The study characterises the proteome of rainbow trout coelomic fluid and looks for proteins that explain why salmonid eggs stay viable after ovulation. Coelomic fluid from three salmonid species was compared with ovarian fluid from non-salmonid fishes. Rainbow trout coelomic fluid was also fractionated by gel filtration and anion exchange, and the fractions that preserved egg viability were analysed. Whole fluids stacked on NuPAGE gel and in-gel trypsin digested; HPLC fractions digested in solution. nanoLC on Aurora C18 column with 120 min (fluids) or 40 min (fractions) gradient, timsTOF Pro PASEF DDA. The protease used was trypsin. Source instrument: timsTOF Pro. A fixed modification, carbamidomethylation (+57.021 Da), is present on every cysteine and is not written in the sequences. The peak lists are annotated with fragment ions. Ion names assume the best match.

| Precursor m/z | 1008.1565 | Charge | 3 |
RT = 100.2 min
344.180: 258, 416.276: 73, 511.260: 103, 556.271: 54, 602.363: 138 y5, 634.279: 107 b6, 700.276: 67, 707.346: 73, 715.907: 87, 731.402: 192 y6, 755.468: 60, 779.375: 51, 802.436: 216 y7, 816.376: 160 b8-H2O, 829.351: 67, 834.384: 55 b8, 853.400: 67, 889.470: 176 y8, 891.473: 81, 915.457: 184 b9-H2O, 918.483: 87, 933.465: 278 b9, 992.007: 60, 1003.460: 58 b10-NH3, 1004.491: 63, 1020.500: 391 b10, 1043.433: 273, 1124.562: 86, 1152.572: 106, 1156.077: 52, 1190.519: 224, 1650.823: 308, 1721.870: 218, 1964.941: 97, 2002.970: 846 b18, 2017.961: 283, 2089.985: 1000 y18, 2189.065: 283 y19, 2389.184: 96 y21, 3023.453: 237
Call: ANAVDYSIVSPPTLDCWLMSAESVLQR
How sure: strong
Other candidates: none
Chemical formula: C132H208N34O43S2 | Theoretical neutral mass: 3021.4576 Da | Share of listed intensity explained: 57% | Observed mass: 3021.448 Da
Another precursor seems to contribute: FTQFSLETGILADNIAIFPQNAECPEV (3+), giving y3 (344.180); b10 (1124.562); y10 (1190.519); b15 (1650.823); b16 (1721.870)